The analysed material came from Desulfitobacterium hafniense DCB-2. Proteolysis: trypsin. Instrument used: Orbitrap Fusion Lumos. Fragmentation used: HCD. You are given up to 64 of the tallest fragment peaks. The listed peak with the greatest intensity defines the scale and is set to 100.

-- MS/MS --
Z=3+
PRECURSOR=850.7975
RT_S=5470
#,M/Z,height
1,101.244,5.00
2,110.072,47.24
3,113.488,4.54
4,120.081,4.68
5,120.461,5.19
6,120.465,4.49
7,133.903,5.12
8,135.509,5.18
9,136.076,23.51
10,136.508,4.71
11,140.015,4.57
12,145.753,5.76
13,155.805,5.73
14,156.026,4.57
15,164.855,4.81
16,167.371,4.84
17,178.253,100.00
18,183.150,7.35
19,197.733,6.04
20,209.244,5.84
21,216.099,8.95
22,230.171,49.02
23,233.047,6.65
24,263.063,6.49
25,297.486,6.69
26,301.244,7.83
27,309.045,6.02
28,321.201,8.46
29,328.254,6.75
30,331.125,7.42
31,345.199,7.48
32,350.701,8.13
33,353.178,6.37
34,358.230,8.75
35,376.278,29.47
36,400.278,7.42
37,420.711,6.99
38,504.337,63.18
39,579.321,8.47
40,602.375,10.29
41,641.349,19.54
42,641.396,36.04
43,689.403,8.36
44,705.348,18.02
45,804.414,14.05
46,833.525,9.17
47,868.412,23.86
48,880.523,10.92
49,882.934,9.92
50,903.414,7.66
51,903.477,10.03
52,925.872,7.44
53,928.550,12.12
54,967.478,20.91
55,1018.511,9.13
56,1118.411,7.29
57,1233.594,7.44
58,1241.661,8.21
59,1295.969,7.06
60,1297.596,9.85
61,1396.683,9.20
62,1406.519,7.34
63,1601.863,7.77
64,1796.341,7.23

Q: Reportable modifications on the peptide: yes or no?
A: Yes. Present: a TMT 6/10/11-plex tag on the N-terminus, oxidation on M3 and a TMT 6/10/11-plex tag on K19.

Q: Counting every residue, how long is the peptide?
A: It has 19 residues.

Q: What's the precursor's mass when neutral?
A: Evaluating 3 × (m/z − 1.00728) gives 2549.371 Da.

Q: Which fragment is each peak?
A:
376.278: y1
504.337: y3
641.396: y4
321.201: y4++
928.550: y7
358.230: b1
705.348: b4
868.412: b5
967.478: b6
1297.596: b9
641.349: b4-CH4SO
804.414: b5-CH4SO
903.477: b6-CH4SO
1018.511: b7-CH4SO
1233.594: b9-CH4SO
331.125: int. DSQ
110.072: imm H
136.076: imm Y
230.171: cleaved tag

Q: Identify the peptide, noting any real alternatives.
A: (tmt)-QAM(ox)EYVDSQVILSTVHGAK(tmt)
Confidence: 0.99

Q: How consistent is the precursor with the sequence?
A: Compared with the calculated m/z (850.7928), the error amounts to +5.5 ppm.

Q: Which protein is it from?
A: DNA 3'-5' helicase (Dhaf_0641, B8FV60), residues 480 to 498.